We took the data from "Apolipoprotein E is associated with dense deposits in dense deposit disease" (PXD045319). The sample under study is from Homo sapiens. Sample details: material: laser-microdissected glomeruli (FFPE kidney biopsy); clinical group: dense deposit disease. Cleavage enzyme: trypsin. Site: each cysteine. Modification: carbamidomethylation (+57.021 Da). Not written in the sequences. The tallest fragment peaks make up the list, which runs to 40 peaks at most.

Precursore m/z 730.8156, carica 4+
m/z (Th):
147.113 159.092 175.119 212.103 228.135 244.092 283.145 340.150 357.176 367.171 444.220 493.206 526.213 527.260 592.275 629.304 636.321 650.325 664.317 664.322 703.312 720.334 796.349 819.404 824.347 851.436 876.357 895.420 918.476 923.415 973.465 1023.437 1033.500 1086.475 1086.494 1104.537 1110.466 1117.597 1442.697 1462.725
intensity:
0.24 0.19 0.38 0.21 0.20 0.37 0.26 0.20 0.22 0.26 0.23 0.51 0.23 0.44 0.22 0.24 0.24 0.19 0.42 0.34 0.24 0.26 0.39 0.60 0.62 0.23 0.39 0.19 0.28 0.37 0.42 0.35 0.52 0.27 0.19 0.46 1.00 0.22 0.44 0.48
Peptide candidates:
1. SRPAN(+0.98)HCVYFYGDEISFSCHETSR	0.40
2. something unlisted	0.60
Labelled peaks: 1110.466 y9; 824.347 b7; 527.260 b5; 664.317 b6; 796.349 a7; 876.357 y7; 175.119 y1; 923.415 b8; 1023.437 y8; 1086.475 b9; 636.321 a6; 629.304 y5; 895.420 a8